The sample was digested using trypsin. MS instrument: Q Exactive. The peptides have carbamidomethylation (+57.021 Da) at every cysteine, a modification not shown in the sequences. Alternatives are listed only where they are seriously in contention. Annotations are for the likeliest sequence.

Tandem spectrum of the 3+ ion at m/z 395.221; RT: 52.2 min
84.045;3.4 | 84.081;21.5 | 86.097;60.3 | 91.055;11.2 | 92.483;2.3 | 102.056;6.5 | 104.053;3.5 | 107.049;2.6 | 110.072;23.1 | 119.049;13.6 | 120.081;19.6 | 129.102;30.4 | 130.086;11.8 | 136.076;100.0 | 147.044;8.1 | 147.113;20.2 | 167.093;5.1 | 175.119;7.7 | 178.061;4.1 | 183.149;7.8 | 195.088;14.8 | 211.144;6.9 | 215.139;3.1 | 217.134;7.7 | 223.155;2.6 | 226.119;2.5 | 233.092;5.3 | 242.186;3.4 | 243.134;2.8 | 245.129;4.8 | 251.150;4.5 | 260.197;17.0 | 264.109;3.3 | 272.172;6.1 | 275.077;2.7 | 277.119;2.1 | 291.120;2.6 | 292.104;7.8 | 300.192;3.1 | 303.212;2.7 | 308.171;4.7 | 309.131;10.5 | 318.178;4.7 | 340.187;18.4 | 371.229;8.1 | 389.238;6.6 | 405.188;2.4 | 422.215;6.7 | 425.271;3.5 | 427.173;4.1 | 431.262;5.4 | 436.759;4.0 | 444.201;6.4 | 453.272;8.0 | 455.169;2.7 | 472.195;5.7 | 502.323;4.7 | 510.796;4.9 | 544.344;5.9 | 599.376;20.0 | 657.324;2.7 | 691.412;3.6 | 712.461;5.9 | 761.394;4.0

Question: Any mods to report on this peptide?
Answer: No, none to report.

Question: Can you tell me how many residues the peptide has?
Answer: Peptide length = 10 residues.

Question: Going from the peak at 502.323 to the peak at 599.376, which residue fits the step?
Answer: It works out to 97.053, which fits proline (P) (residue mass 97.053).

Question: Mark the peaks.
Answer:
immonium E-H2O 84.045
immonium K-NH3 84.081
immonium L/I 86.097
immonium E 102.056
immonium H 110.072
y1-H2O 129.102
y1-NH3 130.086
immonium Y 136.076
y1 147.113
int. GH-CO 167.093
int. LP-CO 183.149
int. GH 195.088
int. LP 211.144
int. IE-CO 215.139
int. HL-CO 223.155
y2-H2O 242.186
int. IE 243.134
int. HL 251.150
y2 260.197
y5++ 300.192
int. GHL 308.171
int. NGH 309.131
int. PIE 340.187
y3-H2O 371.229
y3 389.238
int. NGHL 422.215
a4 444.201
int. LPIE 453.272
b4-NH3 455.169
b4 472.195
y4 502.323
y9++ 510.796
y5 599.376
y6 712.461

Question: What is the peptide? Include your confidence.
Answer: YNGHLPIEIK
Chance of being right: 0.99

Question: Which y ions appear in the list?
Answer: y1, y2, y3, y4, y5, y6 and y9.

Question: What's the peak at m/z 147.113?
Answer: m/z 147.113 is identified as y1, representing the last residue (K), charge 1+.

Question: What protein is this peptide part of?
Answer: Nicotinamide phosphoribosyltransferase (nampt1, A0A8C4IQ94), residues 91 to 100.